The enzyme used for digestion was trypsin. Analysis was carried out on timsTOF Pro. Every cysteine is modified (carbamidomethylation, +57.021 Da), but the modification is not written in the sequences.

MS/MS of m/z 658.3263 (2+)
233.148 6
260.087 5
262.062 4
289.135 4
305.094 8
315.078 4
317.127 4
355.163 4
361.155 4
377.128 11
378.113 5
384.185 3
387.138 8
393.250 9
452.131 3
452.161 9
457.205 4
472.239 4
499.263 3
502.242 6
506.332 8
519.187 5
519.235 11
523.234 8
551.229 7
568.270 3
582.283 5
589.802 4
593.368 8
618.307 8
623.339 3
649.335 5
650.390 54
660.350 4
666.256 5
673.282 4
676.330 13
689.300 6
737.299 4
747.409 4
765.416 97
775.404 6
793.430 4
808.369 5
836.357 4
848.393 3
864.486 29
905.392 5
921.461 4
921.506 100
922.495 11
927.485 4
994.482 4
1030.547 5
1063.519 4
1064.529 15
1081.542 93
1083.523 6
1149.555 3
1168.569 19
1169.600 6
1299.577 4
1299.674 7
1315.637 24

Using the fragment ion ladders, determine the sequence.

Charge 2+ and m/z 658.3263 put the neutral mass of the precursor at 1314.638 Da.

Beginning at water plus a proton (19.018), read the y ions from the C-terminus:
y(n) 393.250: +374.232 = a stretch that the mass alone does not identify
y(n) 506.332: +113.082 = L/I
y(n) 593.368: +87.036 = S
y(n) 650.390: +57.022 = G
y(n) 765.416: +115.026 = D
y(n) 864.486: +99.070 = V
y(n) 921.506: +57.020 = G
y(n) 1081.542: +160.036 = C(+57.02)
y(n) 1168.569: +87.027 = S
Remaining mass between the last y ion and MH+: 147.08 = F

b-ion ladder, read starting at the N-terminus, from a single proton (1.007):
b(n) 452.161: +451.154 = a stretch that the mass alone does not identify
b(n) 551.229: +99.068 = V
b(n) 666.256: +115.027 = D

Partial sequence: FSCGVDGSL<gap 374.232>. Read L as L or I.

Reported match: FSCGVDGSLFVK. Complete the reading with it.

The gap of 374.232 is FVK, calculated 374.232.
Calculated mass 1314.628 Da; observed 1314.638 Da.

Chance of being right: 0.99
Peak assignments:
y9 921.506
y7 765.416
y10 1081.542
y6 650.390
y8 864.486
parent 1315.637
y11 1168.569
b3-H2O 377.128
y3 393.250
b4 452.161
y5 593.368
internal SCG 305.094
y4 506.332
a5 523.234
b5 551.229
b9-H2O 905.392
internal DGS 260.087
b6 666.256
y10-H2O 1063.519
y7-H2O 747.409
internal CGV 317.127